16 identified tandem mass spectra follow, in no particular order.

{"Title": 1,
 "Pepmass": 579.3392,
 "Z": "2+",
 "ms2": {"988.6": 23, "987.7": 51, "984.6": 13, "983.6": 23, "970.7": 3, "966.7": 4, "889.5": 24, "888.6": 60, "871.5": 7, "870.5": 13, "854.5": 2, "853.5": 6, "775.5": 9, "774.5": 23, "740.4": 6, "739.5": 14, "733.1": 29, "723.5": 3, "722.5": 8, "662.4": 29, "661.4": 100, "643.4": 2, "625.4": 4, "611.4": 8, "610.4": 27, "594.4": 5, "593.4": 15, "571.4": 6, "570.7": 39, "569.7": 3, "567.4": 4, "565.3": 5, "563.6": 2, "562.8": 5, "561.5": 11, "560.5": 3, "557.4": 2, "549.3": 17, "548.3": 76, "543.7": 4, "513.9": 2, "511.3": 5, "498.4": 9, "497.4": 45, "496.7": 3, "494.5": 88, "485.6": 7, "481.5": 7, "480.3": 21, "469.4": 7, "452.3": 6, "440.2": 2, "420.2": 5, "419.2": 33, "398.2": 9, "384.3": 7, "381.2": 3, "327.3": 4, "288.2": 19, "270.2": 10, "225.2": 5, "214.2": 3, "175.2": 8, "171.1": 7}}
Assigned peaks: 175.2 -> y_1, 288.2 -> y_2, 419.2 -> y_3, 548.3 -> y_4, 661.4 -> y_5, 774.5 -> y_6, 888.6 -> y_7, 987.7 -> y_8, 494.5 -> y_8++, 171.1 -> b_2, 270.2 -> b_3, 384.3 -> b_4, 497.4 -> b_5, 610.4 -> b_6, 739.5 -> b_7, 870.5 -> b_8, 983.6 -> b_9, 643.4 -> y_5-H2O, 970.7 -> y_8-NH3, 480.3 -> b_5-NH3, 593.4 -> b_6-NH3, 722.5 -> b_7-NH3, 853.5 -> b_8-NH3, 966.7 -> b_9-NH3, 469.4 -> a_5, 570.7 -> precursor-H2O++, 420.2 -> y_3 iso1, 481.5 -> b_5-NH3 iso1, 498.4 -> b_5 iso1, 549.3 -> y_4 iso1, 594.4 -> b_6-NH3 iso1, 611.4 -> b_6 iso1, 662.4 -> y_5 iso1, 723.5 -> b_7-NH3 iso1, 740.4 -> b_7 iso1, 775.5 -> y_6 iso1, 854.5 -> b_8-NH3 iso1, 889.5 -> y_7 iso1, 984.6 -> b_9 iso1, 988.6 -> y_8 iso1
First choice: AVVNLLEMLR (prob. 99%)
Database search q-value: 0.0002
Stretches of unproven order: A1-V2

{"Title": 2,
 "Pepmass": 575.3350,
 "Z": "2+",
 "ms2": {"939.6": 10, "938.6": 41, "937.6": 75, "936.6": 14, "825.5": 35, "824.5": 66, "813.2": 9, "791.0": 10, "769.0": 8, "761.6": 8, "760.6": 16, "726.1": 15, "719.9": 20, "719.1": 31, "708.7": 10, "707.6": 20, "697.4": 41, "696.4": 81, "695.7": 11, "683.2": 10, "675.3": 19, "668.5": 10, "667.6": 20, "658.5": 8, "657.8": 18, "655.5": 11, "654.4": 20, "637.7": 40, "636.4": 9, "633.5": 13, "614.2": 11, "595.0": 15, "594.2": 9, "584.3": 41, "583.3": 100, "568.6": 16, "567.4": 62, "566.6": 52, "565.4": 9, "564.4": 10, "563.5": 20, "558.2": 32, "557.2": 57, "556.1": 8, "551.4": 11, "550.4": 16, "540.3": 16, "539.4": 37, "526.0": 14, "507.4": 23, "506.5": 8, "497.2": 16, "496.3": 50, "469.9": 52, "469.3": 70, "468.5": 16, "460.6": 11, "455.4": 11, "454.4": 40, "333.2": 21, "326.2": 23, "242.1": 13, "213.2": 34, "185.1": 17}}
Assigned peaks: 333.2 -> y_3, 496.3 -> y_4, 583.3 -> y_5, 696.4 -> y_6, 824.5 -> y_7, 937.6 -> y_8, 469.3 -> y_8++, 526.0 -> y_9++, 213.2 -> b_2, 326.2 -> b_3, 454.4 -> b_4, 567.4 -> b_5, 654.4 -> b_6, 550.4 -> b_5-NH3, 636.4 -> b_6-H2O, 185.1 -> a_2, 566.6 -> precursor-H2O++, 455.4 -> b_4 iso1, 497.2 -> y_4 iso1, 568.6 -> b_5 iso1, 584.3 -> y_5 iso1, 697.4 -> y_6 iso1, 825.5 -> y_7 iso1, 938.6 -> y_8 iso1
First choice: VLLQISYTGR (prob. 99%)
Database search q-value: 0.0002
Stretches of unproven order: T8-R10

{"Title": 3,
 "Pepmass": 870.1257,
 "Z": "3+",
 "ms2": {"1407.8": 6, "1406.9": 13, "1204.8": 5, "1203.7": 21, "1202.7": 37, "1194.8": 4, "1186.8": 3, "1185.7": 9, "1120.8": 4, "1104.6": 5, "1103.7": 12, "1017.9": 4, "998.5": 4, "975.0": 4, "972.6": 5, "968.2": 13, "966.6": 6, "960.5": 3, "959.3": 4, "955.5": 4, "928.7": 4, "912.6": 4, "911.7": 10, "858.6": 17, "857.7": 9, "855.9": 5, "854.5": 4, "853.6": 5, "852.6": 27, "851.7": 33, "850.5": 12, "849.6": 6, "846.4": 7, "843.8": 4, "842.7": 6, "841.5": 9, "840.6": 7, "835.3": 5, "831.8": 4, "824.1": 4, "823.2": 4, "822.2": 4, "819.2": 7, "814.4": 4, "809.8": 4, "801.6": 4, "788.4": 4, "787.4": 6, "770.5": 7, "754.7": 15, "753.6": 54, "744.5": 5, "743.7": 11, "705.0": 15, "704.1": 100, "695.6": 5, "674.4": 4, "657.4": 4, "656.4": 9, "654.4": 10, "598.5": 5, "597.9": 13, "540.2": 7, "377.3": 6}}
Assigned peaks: 753.6 -> y_7, 377.3 -> y_7++, 1194.8 -> y_11, 597.9 -> y_11++, 1406.9 -> y_13, 704.1 -> y_13++, 819.2 -> y_15++, 911.7 -> y_17++, 674.4 -> b_6, 787.4 -> b_7, 858.6 -> b_8, 972.6 -> b_9, 1103.7 -> b_10, 1202.7 -> b_11, 822.2 -> b_15++, 928.7 -> b_17++, 849.6 -> y_8-H2O, 850.5 -> y_8-NH3, 770.5 -> b_7-NH3, 840.6 -> b_8-H2O, 841.5 -> b_8-NH3, 955.5 -> b_9-NH3, 1185.7 -> b_11-NH3, 656.4 -> y_6 or b_6-H2O, 968.2 -> y_18++ or b_18-H2O++, 754.7 -> y_7 iso1, 1104.6 -> b_10 iso1, 1186.8 -> b_11-NH3 iso1, 1203.7 -> b_11 iso1, 1407.8 -> y_13 iso1
First choice: ELFNAVLANMVPDPMVNPPVITAR (prob. 90%)
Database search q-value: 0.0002
Stretches of unproven order: E1-V6, P12-D13, P14-M15, V16-N17, P18-R24

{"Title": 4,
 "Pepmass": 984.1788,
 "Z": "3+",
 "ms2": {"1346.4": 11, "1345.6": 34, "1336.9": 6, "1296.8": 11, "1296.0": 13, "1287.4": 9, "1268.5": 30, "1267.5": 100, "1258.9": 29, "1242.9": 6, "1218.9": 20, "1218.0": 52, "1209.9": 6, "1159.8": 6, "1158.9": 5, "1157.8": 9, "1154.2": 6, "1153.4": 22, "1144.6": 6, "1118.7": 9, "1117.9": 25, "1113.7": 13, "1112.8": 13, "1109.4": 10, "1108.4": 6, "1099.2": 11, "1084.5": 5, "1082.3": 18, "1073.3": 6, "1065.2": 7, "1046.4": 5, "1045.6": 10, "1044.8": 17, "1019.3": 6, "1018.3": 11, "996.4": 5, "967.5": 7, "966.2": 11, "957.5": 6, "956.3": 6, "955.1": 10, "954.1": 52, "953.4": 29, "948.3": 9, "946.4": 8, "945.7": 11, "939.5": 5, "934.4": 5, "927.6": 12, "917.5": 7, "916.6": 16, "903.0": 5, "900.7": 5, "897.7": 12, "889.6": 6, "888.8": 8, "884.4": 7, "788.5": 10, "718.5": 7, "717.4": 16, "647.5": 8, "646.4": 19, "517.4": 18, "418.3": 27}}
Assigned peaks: 418.3 -> y_4, 517.4 -> y_5, 646.4 -> y_6, 717.4 -> y_7, 788.5 -> y_8, 916.6 -> y_9, 1157.8 -> y_11, 897.7 -> b_16++, 954.1 -> b_17++, 1018.3 -> b_18++, 1082.3 -> b_19++, 1117.9 -> b_20++, 1153.4 -> b_21++, 1218.0 -> b_22++, 1267.5 -> b_23++, 1296.0 -> b_24++, 1345.6 -> b_25++, 1073.3 -> b_19-H2O++, 647.5 -> y_6 iso1, 718.5 -> y_7 iso1, 917.5 -> y_9 iso1, 1158.9 -> y_11 iso1
First choice: SRPQVVDVDVDNVEQLLQQAAEVGVSR (prob. 90%)
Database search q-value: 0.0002
Stretches of unproven order: S1-L16, S26-R27

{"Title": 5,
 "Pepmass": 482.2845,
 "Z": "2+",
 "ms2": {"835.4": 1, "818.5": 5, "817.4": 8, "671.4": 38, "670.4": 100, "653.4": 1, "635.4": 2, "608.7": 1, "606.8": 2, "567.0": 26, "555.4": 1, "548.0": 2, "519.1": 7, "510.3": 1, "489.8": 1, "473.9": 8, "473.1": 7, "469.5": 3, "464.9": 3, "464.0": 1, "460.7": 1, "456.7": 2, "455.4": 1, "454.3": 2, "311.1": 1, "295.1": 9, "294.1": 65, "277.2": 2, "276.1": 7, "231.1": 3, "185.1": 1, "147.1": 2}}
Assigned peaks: 147.1 -> y_1, 294.1 -> y_2, 454.3 -> b_4, 555.4 -> b_5, 670.4 -> b_6, 817.4 -> b_7, 276.1 -> y_2-H2O, 653.4 -> b_6-NH3, 671.4 -> b_6 iso1, 818.5 -> b_7 iso1
First choice: RLAITDFK (prob. 99%)
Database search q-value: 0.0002
Stretches of unproven order: R1-I4

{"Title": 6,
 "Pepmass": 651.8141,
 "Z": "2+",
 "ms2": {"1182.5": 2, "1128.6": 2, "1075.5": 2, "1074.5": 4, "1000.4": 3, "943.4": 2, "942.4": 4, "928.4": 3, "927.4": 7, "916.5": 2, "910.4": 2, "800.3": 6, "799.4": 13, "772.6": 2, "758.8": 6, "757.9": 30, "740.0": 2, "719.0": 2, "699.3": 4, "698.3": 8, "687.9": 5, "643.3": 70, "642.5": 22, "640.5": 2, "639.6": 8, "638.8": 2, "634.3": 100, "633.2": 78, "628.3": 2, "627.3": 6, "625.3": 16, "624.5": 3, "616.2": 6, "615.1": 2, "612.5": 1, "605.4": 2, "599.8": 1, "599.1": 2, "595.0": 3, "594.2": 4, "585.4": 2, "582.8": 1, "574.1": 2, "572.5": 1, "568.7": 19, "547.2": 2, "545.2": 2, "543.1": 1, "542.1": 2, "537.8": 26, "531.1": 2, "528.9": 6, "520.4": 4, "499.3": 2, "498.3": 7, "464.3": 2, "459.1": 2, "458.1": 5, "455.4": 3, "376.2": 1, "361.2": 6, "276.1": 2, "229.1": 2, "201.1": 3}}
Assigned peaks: 361.2 -> y_2, 498.3 -> y_3, 627.3 -> y_4, 698.3 -> y_5, 799.4 -> y_6, 927.4 -> y_7, 464.3 -> y_7++, 1074.5 -> y_8, 537.8 -> y_8++, 594.2 -> y_9++, 942.4 -> b_8, 201.1 -> a_2, 643.3 -> precursor-H2O++, 499.3 -> y_3 iso1, 628.3 -> y_4 iso1, 699.3 -> y_5 iso1, 800.3 -> y_6 iso1, 928.4 -> y_7 iso1, 943.4 -> b_8 iso1, 1075.5 -> y_8 iso1
First choice: DIFQTAEHWR (prob. 99%)
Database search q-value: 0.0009
Stretches of unproven order: W9-R10

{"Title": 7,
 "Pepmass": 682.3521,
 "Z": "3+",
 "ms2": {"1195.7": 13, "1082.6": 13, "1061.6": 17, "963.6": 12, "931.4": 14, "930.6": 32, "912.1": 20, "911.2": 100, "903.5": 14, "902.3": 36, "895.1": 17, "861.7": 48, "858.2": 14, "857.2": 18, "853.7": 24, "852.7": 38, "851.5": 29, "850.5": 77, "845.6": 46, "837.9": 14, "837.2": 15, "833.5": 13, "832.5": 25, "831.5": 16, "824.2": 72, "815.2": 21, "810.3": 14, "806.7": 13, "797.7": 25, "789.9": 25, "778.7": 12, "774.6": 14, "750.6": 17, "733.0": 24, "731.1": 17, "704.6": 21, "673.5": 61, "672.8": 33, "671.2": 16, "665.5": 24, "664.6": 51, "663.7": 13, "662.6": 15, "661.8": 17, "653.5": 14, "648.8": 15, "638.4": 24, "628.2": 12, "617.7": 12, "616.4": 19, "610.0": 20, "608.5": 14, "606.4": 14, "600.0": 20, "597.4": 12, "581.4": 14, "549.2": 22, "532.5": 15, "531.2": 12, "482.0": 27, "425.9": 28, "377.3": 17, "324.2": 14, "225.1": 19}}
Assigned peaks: 616.4 -> y_5, 377.3 -> y_6++, 850.5 -> y_7, 425.9 -> y_7++, 963.6 -> y_8, 597.4 -> y_10++, 733.0 -> y_13++, 797.7 -> y_14++, 861.7 -> y_15++, 911.2 -> y_16++, 653.5 -> y_17+++, 225.1 -> b_2, 324.2 -> b_3, 581.4 -> b_5, 1082.6 -> b_10, 1195.7 -> b_11, 832.5 -> y_7-H2O, 833.5 -> y_7-H2O iso1, 851.5 -> y_7 iso1
First choice: SHVQELSATELPHLDNVR (prob. 99%)
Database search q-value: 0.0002
Stretches of unproven order: L6-A8, T9-E10, L14-R18

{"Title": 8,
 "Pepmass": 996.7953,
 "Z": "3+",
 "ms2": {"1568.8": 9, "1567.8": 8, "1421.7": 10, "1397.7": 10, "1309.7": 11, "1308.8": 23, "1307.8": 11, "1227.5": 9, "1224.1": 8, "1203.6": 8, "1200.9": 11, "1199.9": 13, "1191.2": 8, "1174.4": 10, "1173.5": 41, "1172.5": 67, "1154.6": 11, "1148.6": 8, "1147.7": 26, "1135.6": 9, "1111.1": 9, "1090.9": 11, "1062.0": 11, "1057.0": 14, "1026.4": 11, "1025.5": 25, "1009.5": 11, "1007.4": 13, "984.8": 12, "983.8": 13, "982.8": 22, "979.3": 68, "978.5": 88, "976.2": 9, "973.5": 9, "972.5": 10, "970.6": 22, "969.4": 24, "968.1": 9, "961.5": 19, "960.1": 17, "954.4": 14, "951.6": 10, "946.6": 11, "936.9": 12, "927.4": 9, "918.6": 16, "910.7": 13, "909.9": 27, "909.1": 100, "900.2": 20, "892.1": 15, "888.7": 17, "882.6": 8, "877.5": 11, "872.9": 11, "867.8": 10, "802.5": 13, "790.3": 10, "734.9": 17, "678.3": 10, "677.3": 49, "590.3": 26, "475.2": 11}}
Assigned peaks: 475.2 -> y_4, 590.3 -> y_5, 677.3 -> y_6, 790.3 -> y_7, 877.5 -> y_8, 1135.6 -> y_10, 1421.7 -> y_13, 909.1 -> y_17++, 982.8 -> y_18++, 1111.1 -> y_20++, 954.4 -> b_12, 1025.5 -> b_13, 1172.5 -> b_14, 1397.7 -> b_16, 734.9 -> b_17++, 1567.8 -> b_18, 892.1 -> b_20++, 927.4 -> b_21++, 1007.4 -> b_13-H2O, 918.6 -> b_21-H2O++, 1147.7 -> b_25-H2O++, 1191.2 -> b_26-H2O++, 678.3 -> y_6 iso1, 1026.4 -> b_13 iso1, 1173.5 -> b_14 iso1, 1568.8 -> b_18 iso1
First choice: GGPAAGGGGGEWAFPQAVNTAEESISDTAQR (prob. 90%)
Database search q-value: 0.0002
Stretches of unproven order: G1-E11, P15-Q16, N19-T20, T28-R31

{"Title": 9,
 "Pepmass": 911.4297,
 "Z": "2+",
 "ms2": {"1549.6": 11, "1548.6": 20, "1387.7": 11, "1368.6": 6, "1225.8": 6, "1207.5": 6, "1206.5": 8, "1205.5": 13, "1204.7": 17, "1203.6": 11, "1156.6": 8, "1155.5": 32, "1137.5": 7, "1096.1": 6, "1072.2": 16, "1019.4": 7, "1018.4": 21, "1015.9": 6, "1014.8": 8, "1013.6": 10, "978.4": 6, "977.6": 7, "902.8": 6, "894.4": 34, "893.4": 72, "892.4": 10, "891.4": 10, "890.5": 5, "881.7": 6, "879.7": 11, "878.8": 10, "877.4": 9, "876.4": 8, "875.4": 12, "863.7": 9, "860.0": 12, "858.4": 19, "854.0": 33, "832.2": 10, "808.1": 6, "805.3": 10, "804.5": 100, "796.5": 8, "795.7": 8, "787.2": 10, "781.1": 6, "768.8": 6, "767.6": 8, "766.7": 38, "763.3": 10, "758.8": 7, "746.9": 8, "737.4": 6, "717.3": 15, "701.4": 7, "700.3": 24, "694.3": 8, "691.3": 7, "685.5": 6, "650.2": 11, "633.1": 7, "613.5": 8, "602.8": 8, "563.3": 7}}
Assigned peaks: 717.3 -> y_7, 1018.4 -> y_9, 1155.5 -> y_10, 1368.6 -> y_12, 804.5 -> y_15++, 854.0 -> y_16++, 1548.6 -> b_15, 700.3 -> y_7-NH3, 1137.5 -> y_10-H2O, 746.9 -> y_14-H2O++, 650.2 -> b_7-NH3, 701.4 -> y_7-NH3 iso1, 1019.4 -> y_9 iso1, 1156.6 -> y_10 iso1, 1549.6 -> b_15 iso1
First choice: DVPAANVHWDEAAGDVR (prob. 90%)
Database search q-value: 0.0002
Stretches of unproven order: P3-A5, N6-V7, W9-D10, E11-D15, V16-R17

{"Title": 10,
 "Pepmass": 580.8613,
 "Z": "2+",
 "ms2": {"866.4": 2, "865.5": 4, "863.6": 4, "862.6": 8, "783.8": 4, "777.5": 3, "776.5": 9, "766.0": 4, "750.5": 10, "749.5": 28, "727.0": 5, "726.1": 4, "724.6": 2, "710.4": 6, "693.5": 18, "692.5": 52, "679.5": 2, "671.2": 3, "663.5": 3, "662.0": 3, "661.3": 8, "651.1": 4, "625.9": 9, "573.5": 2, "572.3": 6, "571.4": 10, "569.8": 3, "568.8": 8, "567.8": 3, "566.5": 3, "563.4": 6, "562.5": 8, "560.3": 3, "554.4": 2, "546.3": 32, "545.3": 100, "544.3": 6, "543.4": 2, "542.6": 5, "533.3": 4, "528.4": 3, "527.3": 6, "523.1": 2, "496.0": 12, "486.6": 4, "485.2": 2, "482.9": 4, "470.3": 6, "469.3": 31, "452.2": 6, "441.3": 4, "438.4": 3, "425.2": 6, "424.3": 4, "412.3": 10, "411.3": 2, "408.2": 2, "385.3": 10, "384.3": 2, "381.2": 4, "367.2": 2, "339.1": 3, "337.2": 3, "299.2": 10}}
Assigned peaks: 385.3 -> y_3, 692.5 -> y_6, 749.5 -> y_7, 862.6 -> y_8, 496.0 -> y_9++, 299.2 -> b_3, 412.3 -> b_4, 469.3 -> b_5, 663.5 -> b_7, 776.5 -> b_8, 367.2 -> y_3-H2O, 452.2 -> b_5-NH3, 384.3 -> a_4, 470.3 -> b_5 iso1, 693.5 -> y_6 iso1, 750.5 -> y_7 iso1, 777.5 -> b_8 iso1, 863.6 -> y_8 iso1
First choice: GLQLGPPLPLR (prob. 99%)
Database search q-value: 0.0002
Stretches of unproven order: G1-L2, P9-R11

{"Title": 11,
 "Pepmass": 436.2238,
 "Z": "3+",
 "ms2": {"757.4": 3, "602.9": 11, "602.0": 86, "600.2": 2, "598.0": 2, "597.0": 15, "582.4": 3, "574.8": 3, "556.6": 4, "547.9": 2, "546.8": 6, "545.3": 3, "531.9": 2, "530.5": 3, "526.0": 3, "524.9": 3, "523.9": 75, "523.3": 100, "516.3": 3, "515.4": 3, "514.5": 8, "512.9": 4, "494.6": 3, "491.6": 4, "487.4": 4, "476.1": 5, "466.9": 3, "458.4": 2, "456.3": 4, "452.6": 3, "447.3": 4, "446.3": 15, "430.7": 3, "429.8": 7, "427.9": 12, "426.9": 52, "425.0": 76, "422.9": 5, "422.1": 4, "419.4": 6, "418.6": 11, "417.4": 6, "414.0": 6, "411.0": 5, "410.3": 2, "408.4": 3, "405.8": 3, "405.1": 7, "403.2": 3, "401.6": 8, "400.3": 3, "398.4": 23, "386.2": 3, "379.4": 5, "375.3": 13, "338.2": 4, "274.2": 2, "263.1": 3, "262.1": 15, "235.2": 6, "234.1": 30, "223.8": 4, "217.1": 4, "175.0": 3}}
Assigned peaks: 274.2 -> y_2, 375.3 -> y_3, 446.3 -> y_4, 545.3 -> y_5, 757.4 -> y_7, 523.3 -> y_9++, 597.0 -> y_10++, 398.4 -> y_10+++, 262.1 -> b_2, 422.1 -> b_3, 234.1 -> a_2, 447.3 -> y_4 iso1
First choice: NFC[+57.0215]KPDVATVR (prob. 99%)
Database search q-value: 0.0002
Stretches of unproven order: P5-D6, V10-R11

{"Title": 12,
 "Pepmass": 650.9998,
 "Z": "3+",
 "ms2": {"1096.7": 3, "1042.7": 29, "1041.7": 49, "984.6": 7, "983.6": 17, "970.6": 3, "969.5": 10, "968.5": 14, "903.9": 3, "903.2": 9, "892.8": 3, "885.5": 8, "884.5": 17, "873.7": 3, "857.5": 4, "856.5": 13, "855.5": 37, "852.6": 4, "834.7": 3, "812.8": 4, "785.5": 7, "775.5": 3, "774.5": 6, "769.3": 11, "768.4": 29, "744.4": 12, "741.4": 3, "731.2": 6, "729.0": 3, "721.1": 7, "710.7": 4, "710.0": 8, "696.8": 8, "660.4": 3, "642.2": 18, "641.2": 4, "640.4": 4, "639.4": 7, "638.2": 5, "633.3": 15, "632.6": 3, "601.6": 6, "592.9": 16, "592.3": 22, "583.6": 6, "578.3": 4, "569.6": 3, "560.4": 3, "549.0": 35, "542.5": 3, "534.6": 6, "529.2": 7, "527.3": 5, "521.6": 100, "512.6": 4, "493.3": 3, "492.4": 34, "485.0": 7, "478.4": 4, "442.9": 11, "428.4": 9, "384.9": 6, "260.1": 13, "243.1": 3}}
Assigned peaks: 768.4 -> y_6, 855.5 -> y_7, 428.4 -> y_7++, 968.5 -> y_8, 485.0 -> y_8++, 534.6 -> y_9++, 785.5 -> b_7, 884.5 -> b_8, 442.9 -> b_8++, 983.6 -> b_9, 492.4 -> b_9++, 1096.7 -> b_10, 549.0 -> b_10++, 592.3 -> b_11++, 852.6 -> b_15++, 903.2 -> b_16++ or y_16-H2O++, 769.3 -> y_6 iso1, 856.5 -> y_7 iso1, 885.5 -> b_8 iso1, 969.5 -> y_8 iso1, 984.6 -> b_9 iso1
First choice: KGEQNVEVVISPEYMTK (prob. 99%)
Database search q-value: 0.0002
Stretches of unproven order: K1-E7, P12-M15, T16-K17

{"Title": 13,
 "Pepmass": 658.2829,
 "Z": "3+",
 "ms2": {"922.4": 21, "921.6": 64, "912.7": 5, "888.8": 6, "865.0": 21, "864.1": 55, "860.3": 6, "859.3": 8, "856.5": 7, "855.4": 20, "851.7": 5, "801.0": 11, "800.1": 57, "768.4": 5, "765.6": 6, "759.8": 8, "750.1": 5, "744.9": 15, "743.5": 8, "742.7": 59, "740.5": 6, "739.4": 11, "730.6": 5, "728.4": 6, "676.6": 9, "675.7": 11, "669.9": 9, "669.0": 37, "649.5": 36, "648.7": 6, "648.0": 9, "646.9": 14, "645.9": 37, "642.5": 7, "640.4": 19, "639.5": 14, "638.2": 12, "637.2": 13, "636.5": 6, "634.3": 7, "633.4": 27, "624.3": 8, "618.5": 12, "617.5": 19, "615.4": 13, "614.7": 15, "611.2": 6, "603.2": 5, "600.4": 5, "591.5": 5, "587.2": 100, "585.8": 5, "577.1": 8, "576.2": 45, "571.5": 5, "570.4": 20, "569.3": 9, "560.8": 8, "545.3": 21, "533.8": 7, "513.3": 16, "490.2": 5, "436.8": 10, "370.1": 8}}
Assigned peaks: 513.3 -> y_5, 436.8 -> y_8++, 576.2 -> y_10++, 633.4 -> y_11++, 669.0 -> y_12++, 742.7 -> y_13++, 800.1 -> y_14++, 864.1 -> y_15++, 921.6 -> y_16++, 490.2 -> b_4, 637.2 -> b_5
First choice: MDQDFADFMAC[+57.0215]KPGSPR (prob. 99%)
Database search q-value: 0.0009
Stretches of unproven order: F8-M9, A10-K12, P13-R17

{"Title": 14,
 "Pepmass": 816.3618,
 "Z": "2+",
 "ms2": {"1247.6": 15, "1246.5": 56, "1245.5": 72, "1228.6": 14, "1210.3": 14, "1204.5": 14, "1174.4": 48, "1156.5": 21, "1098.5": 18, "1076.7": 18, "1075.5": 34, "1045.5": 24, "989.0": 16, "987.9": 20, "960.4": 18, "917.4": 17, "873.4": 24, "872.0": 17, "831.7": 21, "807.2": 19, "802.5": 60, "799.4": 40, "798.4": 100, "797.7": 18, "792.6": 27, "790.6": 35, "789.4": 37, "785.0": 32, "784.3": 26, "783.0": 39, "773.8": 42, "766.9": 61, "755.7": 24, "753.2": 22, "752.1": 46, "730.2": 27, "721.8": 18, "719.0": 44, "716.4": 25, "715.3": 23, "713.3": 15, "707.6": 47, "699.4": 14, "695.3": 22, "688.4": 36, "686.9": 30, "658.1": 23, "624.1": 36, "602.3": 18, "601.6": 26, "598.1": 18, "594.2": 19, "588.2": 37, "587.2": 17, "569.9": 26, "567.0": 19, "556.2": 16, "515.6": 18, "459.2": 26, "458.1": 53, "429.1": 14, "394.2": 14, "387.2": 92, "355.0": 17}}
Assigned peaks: 387.2 -> y_3, 458.1 -> y_4, 587.2 -> y_5, 715.3 -> y_6, 802.5 -> y_7, 873.4 -> y_8, 960.4 -> y_9, 1075.5 -> y_10, 602.3 -> y_11++, 716.4 -> y_13++, 429.1 -> b_4, 917.4 -> b_9, 1045.5 -> b_10, 1174.4 -> b_11, 1245.5 -> b_12, 784.3 -> y_7-H2O, 1156.5 -> b_11-H2O, 807.2 -> precursor-H2O++, 1246.5 -> b_12 iso1
First choice: AEVEQDSASQEAPDR (prob. 99%)
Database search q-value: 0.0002
Stretches of unproven order: A1-E2, V3-E4, P13-R15

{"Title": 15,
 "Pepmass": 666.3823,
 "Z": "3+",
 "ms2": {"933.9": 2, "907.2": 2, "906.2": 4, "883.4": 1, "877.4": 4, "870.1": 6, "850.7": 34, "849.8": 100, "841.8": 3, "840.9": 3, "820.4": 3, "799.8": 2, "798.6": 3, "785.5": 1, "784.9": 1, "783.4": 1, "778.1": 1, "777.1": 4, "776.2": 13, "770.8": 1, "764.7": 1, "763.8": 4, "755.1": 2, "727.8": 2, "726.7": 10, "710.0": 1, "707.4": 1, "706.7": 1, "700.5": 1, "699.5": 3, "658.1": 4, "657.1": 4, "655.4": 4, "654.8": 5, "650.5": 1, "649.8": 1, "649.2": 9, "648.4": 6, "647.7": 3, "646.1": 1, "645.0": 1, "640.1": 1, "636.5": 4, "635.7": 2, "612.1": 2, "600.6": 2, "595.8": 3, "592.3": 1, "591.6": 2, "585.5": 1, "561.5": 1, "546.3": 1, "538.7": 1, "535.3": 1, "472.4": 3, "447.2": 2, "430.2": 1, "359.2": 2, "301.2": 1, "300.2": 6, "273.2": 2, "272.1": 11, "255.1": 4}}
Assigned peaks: 472.4 -> y_4, 699.5 -> y_6, 798.6 -> y_7, 612.1 -> y_11++, 726.7 -> y_13++, 776.2 -> y_14++, 849.8 -> y_15++, 906.2 -> y_16++, 300.2 -> b_2, 600.6 -> b_10++, 272.1 -> a_2, 700.5 -> y_6 iso1
First choice: WIFVTQTHSVVNLLALR (prob. 99%)
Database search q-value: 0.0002
Stretches of unproven order: T5-Q6, T7-V10, N12-L13, L14-R17

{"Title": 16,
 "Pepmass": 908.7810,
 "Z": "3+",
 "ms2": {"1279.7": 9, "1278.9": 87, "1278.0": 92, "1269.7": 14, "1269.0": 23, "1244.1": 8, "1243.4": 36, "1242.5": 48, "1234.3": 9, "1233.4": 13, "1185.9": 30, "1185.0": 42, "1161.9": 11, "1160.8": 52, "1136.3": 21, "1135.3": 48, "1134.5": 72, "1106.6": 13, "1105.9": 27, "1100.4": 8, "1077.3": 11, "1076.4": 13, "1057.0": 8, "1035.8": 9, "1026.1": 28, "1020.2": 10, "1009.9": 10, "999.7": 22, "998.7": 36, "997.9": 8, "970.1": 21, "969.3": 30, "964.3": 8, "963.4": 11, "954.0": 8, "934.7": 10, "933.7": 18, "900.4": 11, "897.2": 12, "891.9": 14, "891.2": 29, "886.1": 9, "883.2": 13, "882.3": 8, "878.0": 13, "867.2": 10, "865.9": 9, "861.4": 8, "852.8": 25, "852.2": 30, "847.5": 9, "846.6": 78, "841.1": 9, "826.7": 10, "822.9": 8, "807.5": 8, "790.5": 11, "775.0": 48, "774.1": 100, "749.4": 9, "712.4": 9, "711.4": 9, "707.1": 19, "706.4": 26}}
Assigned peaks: 826.7 -> y_16++, 883.2 -> y_17++, 933.7 -> y_18++, 969.3 -> y_19++, 1134.5 -> y_22++, 1185.0 -> y_23++, 1242.5 -> y_24++, 1278.0 -> y_25++, 852.2 -> y_25+++ or b_17++
First choice: AVADTGC[+57.0215]LATLVSLESDGASSDDLKTK (prob. 90%)
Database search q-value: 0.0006
Stretches of unproven order: A1-V2, G6-L8, V12-K27

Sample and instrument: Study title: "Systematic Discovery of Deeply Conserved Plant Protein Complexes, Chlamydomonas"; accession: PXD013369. The sample was taken from Chlamydomonas reinhardtii. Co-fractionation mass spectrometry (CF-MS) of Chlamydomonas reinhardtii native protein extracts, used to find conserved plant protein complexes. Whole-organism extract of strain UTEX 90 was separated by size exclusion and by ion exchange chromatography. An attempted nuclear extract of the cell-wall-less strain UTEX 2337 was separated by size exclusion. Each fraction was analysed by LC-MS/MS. Native lysis (liquid N2 grinding, freeze-thaw, NP40 buffer, sonication) or CelLytic PN nuclear extraction; SEC (BioSep-SEC-s4000) or mixed-bed ion exchange (PolyWAX-PolyWAX-PolyCAT); trypsin digestion (SP3 or in solution); C18 desalting; 75 min topspeed CID LC-MS/MS on Orbitrap Fusion or Fusion Lumos. enzyme=trypsin. Fragment m/z values are accurate only to about 0.5.